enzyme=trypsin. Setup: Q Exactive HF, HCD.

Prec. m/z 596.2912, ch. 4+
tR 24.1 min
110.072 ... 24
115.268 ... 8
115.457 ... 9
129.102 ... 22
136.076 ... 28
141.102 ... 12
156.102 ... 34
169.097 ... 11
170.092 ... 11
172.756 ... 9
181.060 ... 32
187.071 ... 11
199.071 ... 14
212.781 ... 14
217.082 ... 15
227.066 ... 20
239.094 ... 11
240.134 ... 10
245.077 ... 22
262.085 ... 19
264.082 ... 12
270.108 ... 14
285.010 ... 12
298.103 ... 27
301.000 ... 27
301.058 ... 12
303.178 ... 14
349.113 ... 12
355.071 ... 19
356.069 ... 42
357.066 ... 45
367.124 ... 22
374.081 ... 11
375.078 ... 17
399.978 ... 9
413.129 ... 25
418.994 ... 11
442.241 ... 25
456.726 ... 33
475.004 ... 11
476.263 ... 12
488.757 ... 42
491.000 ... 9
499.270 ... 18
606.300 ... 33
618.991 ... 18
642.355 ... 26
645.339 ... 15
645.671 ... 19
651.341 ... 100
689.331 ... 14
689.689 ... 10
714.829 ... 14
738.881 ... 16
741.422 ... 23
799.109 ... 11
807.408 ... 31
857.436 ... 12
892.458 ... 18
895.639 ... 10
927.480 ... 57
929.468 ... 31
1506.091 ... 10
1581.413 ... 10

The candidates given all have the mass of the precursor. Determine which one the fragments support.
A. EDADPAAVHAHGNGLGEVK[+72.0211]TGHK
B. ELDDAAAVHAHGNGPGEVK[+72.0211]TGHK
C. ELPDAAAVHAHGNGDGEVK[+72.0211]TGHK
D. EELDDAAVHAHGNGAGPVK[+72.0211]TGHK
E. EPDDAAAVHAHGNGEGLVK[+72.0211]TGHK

Best fit: A
Matched b and y ions per candidate: 11 for A, 4 for B, 4 for C, 3 for D and 7 for E.

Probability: 0.90
Peak identities:
- 110.072: imm. H
- 129.102: y1-18
- 217.082: a2
- 227.066: b2-18
- 240.134: int(PAA)
- 245.077: b2
- 298.103: b3-18
- 413.129: b4-18
- 442.241: y4
- 476.263: int(PAAVH)
- 618.991: y18^3+
- 642.355: y5
- 651.341: y19^3+
- 689.689: y20^3+
- 738.881: y14^2+
- 741.422: y6
- 807.408: y15^2+
- 892.458: y17^2+
- 927.480: y8